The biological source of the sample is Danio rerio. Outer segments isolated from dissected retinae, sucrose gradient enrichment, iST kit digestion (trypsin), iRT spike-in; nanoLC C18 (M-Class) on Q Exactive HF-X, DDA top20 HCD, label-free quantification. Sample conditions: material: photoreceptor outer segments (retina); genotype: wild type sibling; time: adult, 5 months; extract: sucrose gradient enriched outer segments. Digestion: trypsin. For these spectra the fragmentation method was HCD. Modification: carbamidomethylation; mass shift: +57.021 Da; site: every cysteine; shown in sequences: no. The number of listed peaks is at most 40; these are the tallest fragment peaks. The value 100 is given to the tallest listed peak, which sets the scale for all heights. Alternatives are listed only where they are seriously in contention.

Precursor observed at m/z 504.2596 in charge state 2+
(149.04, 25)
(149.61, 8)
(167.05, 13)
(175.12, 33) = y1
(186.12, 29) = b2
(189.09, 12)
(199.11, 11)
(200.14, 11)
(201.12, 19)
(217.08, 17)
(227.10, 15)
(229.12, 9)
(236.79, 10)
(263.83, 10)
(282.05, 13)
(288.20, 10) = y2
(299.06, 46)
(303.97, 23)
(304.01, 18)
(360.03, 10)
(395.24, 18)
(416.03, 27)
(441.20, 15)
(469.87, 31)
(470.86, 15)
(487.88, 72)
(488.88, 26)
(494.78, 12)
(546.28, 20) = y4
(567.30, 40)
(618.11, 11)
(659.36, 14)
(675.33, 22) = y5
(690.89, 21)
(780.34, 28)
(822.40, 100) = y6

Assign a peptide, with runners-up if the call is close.
GKFEEEIR
Confidence: almost certain

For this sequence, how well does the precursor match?
From the calculated m/z, 504.2615, an error of -3.7 ppm follows.

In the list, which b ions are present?
b2.